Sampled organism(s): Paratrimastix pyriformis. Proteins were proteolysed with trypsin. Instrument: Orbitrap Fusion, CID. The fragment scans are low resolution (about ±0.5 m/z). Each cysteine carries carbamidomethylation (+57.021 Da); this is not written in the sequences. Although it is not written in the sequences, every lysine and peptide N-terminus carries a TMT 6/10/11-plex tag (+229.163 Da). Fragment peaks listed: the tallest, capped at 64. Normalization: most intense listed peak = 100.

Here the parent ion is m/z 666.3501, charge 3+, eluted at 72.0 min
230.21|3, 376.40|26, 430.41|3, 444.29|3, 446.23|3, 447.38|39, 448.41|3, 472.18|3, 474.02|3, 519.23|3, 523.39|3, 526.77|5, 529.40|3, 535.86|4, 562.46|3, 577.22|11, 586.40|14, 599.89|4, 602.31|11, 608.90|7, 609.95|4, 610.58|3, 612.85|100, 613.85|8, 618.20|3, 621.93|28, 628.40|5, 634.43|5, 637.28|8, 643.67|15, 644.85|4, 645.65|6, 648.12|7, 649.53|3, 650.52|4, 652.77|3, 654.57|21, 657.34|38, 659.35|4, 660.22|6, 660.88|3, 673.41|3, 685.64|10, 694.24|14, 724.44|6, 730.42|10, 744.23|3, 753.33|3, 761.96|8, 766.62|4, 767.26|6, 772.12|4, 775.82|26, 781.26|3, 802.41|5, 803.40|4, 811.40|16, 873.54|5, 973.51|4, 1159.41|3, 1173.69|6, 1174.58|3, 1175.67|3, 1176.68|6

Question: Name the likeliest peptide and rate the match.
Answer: TVNVTEDGNGGGGYAK, almost certain

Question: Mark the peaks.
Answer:
y1	376.40
y2	447.38
y3	610.58
y5	724.44
b4	643.67
b6	873.54
b8++	523.39
b10++	608.90
b13++	694.24
b15++	811.40
b13-H2O++	685.64
b14++ or y14-H2O++	775.82
y2 iso1	448.41
b4 iso1	644.85

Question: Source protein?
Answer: NAD(P) transhydrogenase, mitochondrial (PAPYR_8461, B0F474), residues 754 to 769.

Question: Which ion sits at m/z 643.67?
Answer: The signal at m/z 643.67 is annotated b4: the first 4 residues (TVNV), charge 1+.

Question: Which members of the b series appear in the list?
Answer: b4, b6, b8, b10, b13 and b15.

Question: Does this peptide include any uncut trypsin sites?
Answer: Missed cleavages: none.